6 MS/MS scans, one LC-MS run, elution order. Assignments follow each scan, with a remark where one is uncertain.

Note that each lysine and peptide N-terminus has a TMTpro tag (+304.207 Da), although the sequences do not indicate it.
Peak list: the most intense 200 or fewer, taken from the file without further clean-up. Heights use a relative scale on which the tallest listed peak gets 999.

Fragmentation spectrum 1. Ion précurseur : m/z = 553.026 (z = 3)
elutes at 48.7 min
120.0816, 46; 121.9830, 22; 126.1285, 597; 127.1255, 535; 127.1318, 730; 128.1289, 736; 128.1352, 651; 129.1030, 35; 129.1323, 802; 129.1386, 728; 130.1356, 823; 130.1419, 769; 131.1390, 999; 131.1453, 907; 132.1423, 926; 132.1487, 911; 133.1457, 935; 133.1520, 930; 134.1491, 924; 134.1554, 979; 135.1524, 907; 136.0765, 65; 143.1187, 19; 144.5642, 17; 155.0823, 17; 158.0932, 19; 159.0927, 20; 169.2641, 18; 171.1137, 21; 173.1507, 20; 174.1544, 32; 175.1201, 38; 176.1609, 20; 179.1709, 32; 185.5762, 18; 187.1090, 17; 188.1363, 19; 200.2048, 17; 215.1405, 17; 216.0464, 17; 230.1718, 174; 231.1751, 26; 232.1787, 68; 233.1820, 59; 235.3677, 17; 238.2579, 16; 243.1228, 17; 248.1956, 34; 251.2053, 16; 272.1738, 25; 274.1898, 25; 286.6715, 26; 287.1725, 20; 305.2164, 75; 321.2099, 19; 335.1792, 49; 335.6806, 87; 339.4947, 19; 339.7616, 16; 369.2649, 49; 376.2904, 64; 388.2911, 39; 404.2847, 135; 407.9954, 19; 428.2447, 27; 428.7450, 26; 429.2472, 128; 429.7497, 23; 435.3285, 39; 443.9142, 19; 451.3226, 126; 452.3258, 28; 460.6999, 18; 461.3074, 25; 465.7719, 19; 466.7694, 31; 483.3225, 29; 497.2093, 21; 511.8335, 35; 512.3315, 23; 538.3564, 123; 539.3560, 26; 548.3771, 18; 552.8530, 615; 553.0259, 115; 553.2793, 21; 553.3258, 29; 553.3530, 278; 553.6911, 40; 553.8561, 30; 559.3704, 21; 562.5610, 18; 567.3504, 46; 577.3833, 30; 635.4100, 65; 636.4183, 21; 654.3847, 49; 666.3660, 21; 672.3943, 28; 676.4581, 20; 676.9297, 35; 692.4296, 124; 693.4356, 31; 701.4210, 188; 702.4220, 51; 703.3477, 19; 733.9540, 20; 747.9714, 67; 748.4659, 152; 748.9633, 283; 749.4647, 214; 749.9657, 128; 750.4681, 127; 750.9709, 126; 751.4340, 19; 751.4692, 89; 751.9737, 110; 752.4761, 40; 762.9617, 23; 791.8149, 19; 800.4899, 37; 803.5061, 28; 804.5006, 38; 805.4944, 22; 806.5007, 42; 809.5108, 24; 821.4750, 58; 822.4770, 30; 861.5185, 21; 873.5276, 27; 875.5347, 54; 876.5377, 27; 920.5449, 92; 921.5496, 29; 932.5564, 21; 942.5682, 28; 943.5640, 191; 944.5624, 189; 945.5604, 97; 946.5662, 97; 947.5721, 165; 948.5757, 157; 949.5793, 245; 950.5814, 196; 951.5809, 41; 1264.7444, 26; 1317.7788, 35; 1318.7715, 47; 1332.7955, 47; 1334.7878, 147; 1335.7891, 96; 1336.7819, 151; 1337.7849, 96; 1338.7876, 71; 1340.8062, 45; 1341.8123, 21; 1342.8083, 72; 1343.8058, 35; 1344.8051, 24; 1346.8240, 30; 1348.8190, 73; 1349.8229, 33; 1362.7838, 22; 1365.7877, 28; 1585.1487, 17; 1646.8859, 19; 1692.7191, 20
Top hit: KVEGPSK
Posterior probability: 90%
Lower-ranked matches: none
Fragment ions: 126.13 = reporter ion, 127.13 = reporter ion, 127.13 = reporter ion, 128.13 = reporter ion, 128.14 = reporter ion, 129.13 = reporter ion, 129.14 = reporter ion, 130.14 = reporter ion, 130.14 = reporter ion, 131.14 = reporter ion, 131.15 = reporter ion, 132.14 = reporter ion, 132.15 = reporter ion, 133.15 = reporter ion, 133.15 = reporter ion, 134.15 = reporter ion, 134.16 = reporter ion, 135.15 = reporter ion, 305.22 = whole tag, 369.26 = b1²⁺, 451.32 = y1, 452.33 = y1 isotope, 483.32 = b3²⁺, 511.83 = b4²⁺, 512.33 = b4²⁺ isotope, 538.36 = y2, 539.36 = y2 isotope, 553.03 = prec³⁺, 635.41 = y3, 636.42 = y3 isotope, 692.43 = y4, 693.44 = y4 isotope, 821.48 = y5, 822.48 = y5 isotope, 920.54 = y6, 921.55 = y6 isotope

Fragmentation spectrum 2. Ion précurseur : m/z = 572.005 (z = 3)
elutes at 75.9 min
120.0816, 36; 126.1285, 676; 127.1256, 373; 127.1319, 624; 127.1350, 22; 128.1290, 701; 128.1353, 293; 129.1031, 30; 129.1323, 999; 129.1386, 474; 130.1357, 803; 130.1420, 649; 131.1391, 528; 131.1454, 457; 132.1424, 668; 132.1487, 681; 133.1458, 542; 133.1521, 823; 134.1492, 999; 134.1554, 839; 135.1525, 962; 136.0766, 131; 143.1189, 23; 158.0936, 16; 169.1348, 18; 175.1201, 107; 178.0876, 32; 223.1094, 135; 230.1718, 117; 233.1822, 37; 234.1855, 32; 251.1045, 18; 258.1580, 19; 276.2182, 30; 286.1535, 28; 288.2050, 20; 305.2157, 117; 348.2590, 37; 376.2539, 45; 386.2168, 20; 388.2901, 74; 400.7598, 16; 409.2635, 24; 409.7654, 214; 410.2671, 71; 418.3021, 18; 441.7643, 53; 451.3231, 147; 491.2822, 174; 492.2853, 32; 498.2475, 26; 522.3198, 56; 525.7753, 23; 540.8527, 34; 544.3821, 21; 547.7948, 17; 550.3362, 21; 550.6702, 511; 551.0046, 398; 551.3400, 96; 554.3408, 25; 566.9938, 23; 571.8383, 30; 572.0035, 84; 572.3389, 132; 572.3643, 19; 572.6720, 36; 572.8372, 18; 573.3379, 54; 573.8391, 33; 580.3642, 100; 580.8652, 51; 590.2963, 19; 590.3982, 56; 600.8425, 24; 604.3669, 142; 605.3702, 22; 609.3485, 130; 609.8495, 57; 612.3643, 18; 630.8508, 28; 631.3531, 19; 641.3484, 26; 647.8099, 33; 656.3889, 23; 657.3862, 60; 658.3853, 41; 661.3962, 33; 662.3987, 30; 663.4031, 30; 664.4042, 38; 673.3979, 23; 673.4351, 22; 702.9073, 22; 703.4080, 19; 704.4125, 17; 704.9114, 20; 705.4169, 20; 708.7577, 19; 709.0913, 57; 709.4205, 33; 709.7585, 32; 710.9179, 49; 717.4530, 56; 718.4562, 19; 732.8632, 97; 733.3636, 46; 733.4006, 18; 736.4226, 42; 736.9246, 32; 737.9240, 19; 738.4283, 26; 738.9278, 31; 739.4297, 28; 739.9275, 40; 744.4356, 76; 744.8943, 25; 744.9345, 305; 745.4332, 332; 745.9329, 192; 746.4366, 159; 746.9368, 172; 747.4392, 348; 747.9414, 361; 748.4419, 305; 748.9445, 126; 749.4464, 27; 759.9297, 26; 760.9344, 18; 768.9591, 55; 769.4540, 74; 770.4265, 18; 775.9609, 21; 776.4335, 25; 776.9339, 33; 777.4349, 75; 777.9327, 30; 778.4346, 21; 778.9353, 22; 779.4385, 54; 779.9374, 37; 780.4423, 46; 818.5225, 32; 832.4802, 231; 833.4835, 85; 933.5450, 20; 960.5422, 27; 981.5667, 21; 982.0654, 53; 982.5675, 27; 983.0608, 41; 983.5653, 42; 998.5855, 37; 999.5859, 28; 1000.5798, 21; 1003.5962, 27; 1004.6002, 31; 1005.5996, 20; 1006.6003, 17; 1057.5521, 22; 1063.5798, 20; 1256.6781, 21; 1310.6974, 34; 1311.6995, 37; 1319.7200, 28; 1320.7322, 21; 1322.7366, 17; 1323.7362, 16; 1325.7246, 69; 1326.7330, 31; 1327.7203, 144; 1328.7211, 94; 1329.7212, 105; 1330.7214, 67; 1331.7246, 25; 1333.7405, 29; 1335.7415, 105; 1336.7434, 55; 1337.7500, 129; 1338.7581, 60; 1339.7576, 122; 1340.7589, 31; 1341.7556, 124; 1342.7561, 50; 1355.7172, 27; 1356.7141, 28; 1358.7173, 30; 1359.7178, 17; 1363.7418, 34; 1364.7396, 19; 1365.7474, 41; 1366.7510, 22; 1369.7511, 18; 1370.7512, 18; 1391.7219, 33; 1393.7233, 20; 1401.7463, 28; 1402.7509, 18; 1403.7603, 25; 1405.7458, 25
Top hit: ADILDQM(ox)RK
Posterior probability: 75%
Lower-ranked matches: none
Fragment ions: 126.13 = reporter ion, 127.13 = reporter ion, 127.13 = reporter ion, 127.14 = reporter ion, 128.13 = reporter ion, 128.14 = reporter ion, 129.13 = reporter ion, 129.14 = reporter ion, 130.14 = reporter ion, 130.14 = reporter ion, 131.14 = reporter ion, 131.15 = reporter ion, 132.14 = reporter ion, 132.15 = reporter ion, 133.15 = reporter ion, 133.15 = reporter ion, 134.15 = reporter ion, 134.16 = reporter ion, 135.15 = reporter ion, 305.22 = whole tag, 348.26 = a1, 376.25 = b1, 409.77 = y4-CH4SO²⁺, 410.27 = y4-CH4SO²⁺ isotope, 441.76 = y4²⁺, 451.32 = y1, 491.28 = b2, 492.29 = b2 isotope, 550.67 = prec-CH4SO³⁺, 551.00 = prec-CH4SO³⁺ isotope, 551.34 = prec-CH4SO³⁺ 2nd isotope, 572.00 = prec³⁺, 572.34 = prec³⁺ isotope, 572.67 = prec³⁺ 2nd isotope, 580.36 = y7-CH4SO²⁺, 580.87 = y7-CH4SO²⁺ isotope, 590.40 = y2-NH3, 604.37 = b3, 605.37 = b3 isotope, 612.36 = y7²⁺, 717.45 = b4, 718.46 = b4 isotope, 818.52 = y4-CH4SO, 832.48 = b5, 833.48 = b5 isotope, 933.55 = y5-CH4SO, 960.54 = b6

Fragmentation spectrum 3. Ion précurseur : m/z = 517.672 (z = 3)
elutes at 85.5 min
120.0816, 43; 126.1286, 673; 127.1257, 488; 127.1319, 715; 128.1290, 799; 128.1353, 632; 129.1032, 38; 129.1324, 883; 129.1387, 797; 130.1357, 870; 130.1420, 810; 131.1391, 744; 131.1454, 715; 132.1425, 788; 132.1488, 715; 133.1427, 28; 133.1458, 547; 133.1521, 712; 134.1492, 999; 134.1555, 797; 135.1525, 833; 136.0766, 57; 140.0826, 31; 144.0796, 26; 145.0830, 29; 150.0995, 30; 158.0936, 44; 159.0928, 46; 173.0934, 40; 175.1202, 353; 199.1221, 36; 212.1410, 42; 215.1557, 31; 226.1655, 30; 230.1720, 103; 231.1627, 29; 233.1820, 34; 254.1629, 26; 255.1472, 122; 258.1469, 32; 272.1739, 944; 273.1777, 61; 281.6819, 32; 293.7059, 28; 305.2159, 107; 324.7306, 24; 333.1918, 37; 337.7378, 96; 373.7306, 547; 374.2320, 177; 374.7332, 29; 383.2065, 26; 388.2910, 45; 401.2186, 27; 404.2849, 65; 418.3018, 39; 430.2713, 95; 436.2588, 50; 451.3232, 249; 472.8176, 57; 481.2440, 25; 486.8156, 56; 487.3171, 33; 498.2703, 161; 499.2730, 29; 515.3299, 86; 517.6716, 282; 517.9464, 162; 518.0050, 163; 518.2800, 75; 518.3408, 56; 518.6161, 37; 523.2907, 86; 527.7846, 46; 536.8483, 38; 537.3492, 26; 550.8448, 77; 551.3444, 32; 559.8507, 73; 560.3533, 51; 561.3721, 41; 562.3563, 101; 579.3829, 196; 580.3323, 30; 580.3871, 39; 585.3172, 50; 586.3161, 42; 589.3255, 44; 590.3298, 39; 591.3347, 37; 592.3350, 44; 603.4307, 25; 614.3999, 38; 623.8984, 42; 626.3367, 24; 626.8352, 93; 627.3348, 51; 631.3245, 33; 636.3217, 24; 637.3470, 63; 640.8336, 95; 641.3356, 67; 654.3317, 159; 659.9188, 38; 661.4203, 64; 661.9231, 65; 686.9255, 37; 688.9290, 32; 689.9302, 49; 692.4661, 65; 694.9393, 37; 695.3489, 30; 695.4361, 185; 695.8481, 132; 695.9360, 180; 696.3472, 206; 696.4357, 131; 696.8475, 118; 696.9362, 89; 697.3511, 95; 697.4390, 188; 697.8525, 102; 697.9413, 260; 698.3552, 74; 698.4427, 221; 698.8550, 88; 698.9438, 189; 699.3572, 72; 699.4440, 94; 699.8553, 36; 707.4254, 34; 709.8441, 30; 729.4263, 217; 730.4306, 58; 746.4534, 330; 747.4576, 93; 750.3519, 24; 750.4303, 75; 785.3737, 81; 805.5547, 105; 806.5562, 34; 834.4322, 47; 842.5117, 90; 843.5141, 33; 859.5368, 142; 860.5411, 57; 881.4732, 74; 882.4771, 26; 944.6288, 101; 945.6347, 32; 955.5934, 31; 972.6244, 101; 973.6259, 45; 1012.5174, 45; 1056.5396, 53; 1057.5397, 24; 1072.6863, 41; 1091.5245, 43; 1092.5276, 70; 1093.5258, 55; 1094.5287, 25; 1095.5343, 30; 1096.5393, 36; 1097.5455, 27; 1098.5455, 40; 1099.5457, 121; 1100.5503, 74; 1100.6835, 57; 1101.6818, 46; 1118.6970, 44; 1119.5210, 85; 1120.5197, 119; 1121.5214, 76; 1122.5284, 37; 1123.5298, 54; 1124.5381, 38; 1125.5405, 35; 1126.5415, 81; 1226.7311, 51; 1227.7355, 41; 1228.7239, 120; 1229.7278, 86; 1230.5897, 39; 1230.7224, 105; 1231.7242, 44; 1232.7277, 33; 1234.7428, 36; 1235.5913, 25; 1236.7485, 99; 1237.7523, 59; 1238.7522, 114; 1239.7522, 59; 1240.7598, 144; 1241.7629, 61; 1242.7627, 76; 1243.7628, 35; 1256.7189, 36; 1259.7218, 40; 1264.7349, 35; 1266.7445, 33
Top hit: RAVDLIQK
Posterior probability: 65%
Lower-ranked matches: none
Fragment ions: 126.13 = reporter ion, 127.13 = reporter ion, 127.13 = reporter ion, 128.13 = reporter ion, 128.14 = reporter ion, 129.13 = reporter ion, 129.14 = reporter ion, 130.14 = reporter ion, 130.14 = reporter ion, 131.14 = reporter ion, 131.15 = reporter ion, 132.14 = reporter ion, 132.15 = reporter ion, 133.14 = reporter ion, 133.15 = reporter ion, 133.15 = reporter ion, 134.15 = reporter ion, 134.16 = reporter ion, 135.15 = reporter ion, 226.17 = y1²⁺, 231.16 = b1²⁺, 281.68 = y2-NH3²⁺, 305.22 = whole tag, 373.73 = b4²⁺, 374.23 = b4²⁺ isotope, 374.73 = b4²⁺ 2nd isotope, 430.27 = b5²⁺, 451.32 = y1, 486.82 = b6²⁺, 487.32 = b6²⁺ isotope, 515.33 = b2-NH3, 517.67 = prec³⁺, 518.01 = prec³⁺ isotope, 518.34 = prec³⁺ 2nd isotope, 550.84 = b7²⁺, 551.34 = b7²⁺ isotope, 561.37 = y2-H2O, 562.36 = y2-NH3, 579.38 = y2, 580.39 = y2 isotope, 603.43 = a3, 614.40 = b3-NH3, 692.47 = y3, 729.43 = b4-NH3, 730.43 = b4-NH3 isotope, 746.45 = b4, 747.46 = b4 isotope, 805.55 = y4, 806.56 = y4 isotope, 842.51 = b5-NH3, 843.51 = b5-NH3 isotope, 859.54 = b5, 860.54 = b5 isotope, 944.63 = a6, 945.63 = a6 isotope, 955.59 = b6-NH3, 972.62 = b6, 973.63 = b6 isotope, 1072.69 = y7-H2O, 1100.68 = b7, 1101.68 = b7 isotope

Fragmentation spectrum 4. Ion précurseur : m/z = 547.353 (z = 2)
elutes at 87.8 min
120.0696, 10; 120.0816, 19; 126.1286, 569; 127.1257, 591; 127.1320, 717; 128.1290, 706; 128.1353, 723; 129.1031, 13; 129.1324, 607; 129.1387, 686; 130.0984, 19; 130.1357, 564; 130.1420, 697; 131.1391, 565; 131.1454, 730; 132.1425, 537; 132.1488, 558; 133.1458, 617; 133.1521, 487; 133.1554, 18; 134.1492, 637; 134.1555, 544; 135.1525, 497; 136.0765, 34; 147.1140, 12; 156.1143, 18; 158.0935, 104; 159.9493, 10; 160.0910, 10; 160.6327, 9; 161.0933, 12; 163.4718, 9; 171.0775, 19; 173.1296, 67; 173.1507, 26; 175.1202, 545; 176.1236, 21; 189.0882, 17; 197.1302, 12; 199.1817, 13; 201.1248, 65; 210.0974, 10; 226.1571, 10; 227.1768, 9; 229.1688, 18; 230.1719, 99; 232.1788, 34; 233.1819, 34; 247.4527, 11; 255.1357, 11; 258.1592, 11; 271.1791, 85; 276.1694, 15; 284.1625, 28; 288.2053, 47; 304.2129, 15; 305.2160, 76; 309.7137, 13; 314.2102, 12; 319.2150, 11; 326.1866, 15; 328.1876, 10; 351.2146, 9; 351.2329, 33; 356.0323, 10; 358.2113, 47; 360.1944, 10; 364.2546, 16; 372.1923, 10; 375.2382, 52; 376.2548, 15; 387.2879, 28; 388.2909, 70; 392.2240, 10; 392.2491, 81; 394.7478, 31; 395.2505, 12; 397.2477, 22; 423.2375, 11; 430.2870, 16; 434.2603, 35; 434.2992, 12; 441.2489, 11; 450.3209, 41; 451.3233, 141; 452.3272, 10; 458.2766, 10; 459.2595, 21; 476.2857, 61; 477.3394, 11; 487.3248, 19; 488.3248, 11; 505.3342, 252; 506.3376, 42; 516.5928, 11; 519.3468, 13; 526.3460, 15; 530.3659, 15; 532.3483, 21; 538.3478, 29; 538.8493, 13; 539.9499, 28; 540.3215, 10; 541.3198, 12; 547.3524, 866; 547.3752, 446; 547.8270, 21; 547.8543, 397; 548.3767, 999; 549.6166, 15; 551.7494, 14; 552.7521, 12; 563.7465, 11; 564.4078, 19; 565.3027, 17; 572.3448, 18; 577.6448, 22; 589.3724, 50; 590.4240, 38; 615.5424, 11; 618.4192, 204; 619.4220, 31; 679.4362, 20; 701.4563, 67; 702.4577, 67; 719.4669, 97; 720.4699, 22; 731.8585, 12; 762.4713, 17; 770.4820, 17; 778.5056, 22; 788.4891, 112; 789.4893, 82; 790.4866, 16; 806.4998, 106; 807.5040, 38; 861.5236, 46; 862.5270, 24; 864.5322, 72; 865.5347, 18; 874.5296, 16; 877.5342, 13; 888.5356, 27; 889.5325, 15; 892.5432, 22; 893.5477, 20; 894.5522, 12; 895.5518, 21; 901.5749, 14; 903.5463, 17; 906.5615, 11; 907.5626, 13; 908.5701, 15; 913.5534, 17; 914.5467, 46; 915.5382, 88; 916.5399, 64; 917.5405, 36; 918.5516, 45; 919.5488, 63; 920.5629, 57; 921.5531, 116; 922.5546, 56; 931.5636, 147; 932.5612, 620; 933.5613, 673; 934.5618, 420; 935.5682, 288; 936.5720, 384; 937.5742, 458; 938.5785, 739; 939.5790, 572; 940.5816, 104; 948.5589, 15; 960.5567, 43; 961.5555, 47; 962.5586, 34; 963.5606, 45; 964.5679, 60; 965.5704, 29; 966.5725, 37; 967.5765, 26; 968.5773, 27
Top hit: SLITSIR
Posterior probability: 80%
Lower-ranked matches: SILTSLR (5%)
Fragment ions for the leading candidate: 126.13 = reporter ion, 127.13 = reporter ion, 127.13 = reporter ion, 128.13 = reporter ion, 128.14 = reporter ion, 129.13 = reporter ion, 129.14 = reporter ion, 130.14 = reporter ion, 130.14 = reporter ion, 131.14 = reporter ion, 131.15 = reporter ion, 132.14 = reporter ion, 132.15 = reporter ion, 133.15 = reporter ion, 133.15 = reporter ion, 133.16 = reporter ion, 134.15 = reporter ion, 134.16 = reporter ion, 135.15 = reporter ion, 158.09 = y1-NH3, 175.12 = y1, 176.12 = y1 isotope, 271.18 = y2-NH3, 288.21 = y2, 305.22 = whole tag, 358.21 = y3-NH3, 364.25 = a1, 375.24 = y3, 392.25 = b1, 458.28 = y4-H2O, 459.26 = y4-NH3, 476.29 = y4, 477.34 = a2, 487.32 = b2-H2O, 488.32 = b2-H2O isotope, 505.33 = b2, 506.34 = b2 isotope, 538.35 = prec-H2O²⁺, 538.85 = prec-H2O²⁺ isotope, 547.35 = prec²⁺, 547.85 = prec²⁺ isotope, 572.34 = y5-NH3, 589.37 = y5, 590.42 = a3, 618.42 = b3, 619.42 = b3 isotope, 701.46 = b4-H2O, 719.47 = b4, 720.47 = b4 isotope, 778.51 = a5, 788.49 = b5-H2O, 789.49 = b5-H2O isotope, 790.49 = b5-H2O 2nd isotope, 806.50 = b5, 807.50 = b5 isotope, 901.57 = b6-H2O

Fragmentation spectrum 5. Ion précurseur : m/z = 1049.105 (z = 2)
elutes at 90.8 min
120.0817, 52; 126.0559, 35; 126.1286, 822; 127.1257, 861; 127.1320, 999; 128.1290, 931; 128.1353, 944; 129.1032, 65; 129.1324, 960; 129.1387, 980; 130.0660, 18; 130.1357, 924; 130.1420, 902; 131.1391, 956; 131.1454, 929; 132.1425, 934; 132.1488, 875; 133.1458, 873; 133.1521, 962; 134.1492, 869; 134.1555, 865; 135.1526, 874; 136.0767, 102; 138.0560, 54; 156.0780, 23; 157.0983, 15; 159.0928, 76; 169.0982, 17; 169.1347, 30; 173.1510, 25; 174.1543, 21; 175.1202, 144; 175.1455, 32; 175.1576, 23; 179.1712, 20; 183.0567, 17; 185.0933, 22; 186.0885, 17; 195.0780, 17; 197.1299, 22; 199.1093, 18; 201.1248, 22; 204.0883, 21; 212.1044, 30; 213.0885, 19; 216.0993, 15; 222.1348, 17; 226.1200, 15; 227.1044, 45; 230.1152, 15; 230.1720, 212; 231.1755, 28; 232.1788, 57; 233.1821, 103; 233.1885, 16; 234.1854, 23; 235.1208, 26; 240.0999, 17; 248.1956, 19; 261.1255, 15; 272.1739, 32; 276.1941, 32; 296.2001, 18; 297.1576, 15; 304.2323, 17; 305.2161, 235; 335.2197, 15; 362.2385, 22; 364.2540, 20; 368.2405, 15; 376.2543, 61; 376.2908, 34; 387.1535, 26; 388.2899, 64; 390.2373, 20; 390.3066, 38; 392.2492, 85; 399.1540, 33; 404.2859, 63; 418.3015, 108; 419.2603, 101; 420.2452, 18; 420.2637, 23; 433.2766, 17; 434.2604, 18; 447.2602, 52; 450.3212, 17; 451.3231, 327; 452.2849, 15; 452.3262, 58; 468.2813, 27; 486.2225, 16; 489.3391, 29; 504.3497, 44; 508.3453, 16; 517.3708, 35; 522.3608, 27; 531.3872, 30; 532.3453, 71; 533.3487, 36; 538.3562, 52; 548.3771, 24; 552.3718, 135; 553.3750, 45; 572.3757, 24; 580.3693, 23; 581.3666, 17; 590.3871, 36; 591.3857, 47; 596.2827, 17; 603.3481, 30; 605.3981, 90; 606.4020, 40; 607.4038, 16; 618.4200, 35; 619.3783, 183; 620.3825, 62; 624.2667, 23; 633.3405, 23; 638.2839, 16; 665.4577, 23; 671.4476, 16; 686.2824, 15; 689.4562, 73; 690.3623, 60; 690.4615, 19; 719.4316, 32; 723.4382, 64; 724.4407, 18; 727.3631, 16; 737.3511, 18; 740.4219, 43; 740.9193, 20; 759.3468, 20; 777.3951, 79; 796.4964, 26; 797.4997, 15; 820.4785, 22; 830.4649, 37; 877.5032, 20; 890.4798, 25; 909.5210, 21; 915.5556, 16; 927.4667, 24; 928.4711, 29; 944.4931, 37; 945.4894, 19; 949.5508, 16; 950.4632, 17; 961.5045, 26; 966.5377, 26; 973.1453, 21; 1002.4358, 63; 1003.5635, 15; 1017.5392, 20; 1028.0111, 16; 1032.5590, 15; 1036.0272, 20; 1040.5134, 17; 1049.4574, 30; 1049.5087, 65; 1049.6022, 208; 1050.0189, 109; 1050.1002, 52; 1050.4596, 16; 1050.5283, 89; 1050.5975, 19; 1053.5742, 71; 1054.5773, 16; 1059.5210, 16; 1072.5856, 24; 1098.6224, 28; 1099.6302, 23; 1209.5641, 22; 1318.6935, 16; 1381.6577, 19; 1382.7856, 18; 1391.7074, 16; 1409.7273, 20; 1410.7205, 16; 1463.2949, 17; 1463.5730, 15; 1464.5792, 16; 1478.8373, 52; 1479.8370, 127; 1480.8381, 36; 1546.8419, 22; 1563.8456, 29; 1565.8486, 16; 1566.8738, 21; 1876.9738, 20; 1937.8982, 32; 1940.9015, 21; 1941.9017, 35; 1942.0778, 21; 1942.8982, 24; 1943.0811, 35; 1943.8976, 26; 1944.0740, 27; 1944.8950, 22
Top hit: NLSPPSVSSQMITK
Posterior probability: 90%
Lower-ranked matches: none
Fragment ions: 126.13 = reporter ion, 127.13 = reporter ion, 127.13 = reporter ion, 128.13 = reporter ion, 128.14 = reporter ion, 129.13 = reporter ion, 129.14 = reporter ion, 130.14 = reporter ion, 130.14 = reporter ion, 131.14 = reporter ion, 131.15 = reporter ion, 132.14 = reporter ion, 132.15 = reporter ion, 133.15 = reporter ion, 133.15 = reporter ion, 134.15 = reporter ion, 134.16 = reporter ion, 135.15 = reporter ion, 305.22 = whole tag, 419.26 = b1, 420.26 = b1 isotope, 451.32 = y1, 452.33 = y1 isotope, 504.35 = a2, 532.35 = b2, 533.35 = b2 isotope, 552.37 = y2, 553.38 = y2 isotope, 591.39 = a3, 619.38 = b3, 620.38 = b3 isotope, 665.46 = y3, 796.50 = y4, 797.50 = y4 isotope, 1098.62 = y7, 1099.63 = y7 isotope, 1478.84 = y11

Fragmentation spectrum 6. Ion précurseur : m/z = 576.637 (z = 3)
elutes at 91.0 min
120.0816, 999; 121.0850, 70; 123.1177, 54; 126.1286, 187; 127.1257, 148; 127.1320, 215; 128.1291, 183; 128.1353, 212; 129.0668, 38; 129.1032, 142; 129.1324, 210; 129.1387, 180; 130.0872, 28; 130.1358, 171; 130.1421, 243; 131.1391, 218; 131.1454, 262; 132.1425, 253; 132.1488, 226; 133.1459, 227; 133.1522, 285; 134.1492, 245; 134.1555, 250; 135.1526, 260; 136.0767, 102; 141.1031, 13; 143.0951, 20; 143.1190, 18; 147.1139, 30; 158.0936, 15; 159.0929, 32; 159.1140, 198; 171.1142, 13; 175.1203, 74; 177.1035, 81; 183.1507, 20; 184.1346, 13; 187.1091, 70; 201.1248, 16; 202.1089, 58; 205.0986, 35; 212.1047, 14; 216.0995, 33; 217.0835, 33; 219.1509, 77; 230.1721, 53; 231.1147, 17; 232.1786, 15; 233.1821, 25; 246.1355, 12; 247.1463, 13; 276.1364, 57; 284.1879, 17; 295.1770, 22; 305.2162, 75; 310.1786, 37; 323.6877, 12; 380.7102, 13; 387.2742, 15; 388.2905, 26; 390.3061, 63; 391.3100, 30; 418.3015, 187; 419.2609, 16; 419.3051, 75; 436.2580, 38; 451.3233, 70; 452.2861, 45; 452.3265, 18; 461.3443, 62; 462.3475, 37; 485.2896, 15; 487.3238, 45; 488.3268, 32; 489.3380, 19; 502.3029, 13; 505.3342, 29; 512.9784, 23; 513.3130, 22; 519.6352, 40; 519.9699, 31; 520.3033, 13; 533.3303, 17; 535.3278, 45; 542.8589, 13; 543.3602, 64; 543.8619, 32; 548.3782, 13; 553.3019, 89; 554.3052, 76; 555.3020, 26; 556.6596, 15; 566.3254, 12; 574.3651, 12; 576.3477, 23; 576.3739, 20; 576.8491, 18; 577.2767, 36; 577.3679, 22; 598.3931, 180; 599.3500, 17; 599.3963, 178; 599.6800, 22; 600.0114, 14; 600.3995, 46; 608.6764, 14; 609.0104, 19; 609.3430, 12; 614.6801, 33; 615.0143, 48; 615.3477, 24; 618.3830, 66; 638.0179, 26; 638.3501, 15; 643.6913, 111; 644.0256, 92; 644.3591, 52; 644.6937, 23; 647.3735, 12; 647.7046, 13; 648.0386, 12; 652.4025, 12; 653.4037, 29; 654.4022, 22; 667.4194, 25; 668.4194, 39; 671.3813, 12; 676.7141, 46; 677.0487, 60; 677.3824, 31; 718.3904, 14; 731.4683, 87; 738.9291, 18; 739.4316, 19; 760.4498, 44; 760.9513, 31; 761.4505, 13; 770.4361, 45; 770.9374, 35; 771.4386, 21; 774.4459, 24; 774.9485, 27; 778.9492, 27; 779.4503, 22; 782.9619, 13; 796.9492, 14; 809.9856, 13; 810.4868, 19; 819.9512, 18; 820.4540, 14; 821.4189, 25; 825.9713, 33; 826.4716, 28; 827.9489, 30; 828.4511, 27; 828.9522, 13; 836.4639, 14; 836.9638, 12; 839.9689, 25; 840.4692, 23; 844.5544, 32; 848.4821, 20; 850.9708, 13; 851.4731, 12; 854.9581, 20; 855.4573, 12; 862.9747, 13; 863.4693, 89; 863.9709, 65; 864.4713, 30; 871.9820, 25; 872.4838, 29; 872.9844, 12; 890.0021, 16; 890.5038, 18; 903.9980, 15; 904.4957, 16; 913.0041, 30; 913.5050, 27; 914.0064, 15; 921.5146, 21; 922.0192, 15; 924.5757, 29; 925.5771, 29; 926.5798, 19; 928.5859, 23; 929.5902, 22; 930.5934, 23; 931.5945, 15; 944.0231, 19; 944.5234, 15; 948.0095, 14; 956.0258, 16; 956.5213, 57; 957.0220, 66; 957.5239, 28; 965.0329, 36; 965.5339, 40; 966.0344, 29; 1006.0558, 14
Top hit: none found

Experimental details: Sample: Mus musculus. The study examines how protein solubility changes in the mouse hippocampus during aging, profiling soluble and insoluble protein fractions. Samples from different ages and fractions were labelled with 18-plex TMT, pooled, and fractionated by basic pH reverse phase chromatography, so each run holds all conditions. Hippocampal tissue fractions run on short gels, in-gel trypsin digestion, TMT18-plex labelling, pooled, basic pH RP fractionation, nano C18 90 min gradient LC-MS/MS on Orbitrap Exploris 480, data-dependent HCD. Sample details: run type: fraction series; material: hippocampus; fraction: 8. The proteins had been digested by trypsin. Run on Orbitrap Exploris 480, fragmented with HCD.